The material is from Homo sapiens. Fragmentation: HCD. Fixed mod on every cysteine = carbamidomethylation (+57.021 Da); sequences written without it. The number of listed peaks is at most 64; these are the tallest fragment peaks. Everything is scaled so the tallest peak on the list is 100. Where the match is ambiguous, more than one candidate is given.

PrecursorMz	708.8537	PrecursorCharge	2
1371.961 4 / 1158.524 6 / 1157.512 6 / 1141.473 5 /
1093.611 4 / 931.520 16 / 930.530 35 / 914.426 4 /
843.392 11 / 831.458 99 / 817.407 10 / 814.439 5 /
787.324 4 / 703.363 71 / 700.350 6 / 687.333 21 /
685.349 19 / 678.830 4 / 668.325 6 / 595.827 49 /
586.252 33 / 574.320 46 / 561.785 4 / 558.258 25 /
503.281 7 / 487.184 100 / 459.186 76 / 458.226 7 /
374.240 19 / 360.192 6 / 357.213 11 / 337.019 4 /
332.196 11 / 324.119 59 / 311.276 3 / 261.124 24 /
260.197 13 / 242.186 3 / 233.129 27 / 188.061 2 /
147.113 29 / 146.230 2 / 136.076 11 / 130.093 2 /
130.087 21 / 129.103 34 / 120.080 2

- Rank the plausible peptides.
  #1 (-17.03)-QDPYVKEAENLK - firm

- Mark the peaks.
  y1 147.113, y2 260.197, y3 374.240, y4 503.281, y5 574.320, y6 703.363, y7 831.458, y8 930.530, y10 2+ 595.827, b3 324.119, b4 487.184, b5 586.252, b7 843.392, b8 914.426, b10 1157.512, y1-H2O 129.103, y1-NH3 130.087, y2-H2O 242.186, y3-NH3 357.213, y6-H2O 685.349, y7-NH3 814.439, a4 459.186, a5 558.258, internal PY-CO 233.129, internal PY 261.124, internal PYV 360.192, internal KEAE 458.226, Y immonium 136.076, b10 iso1 1158.524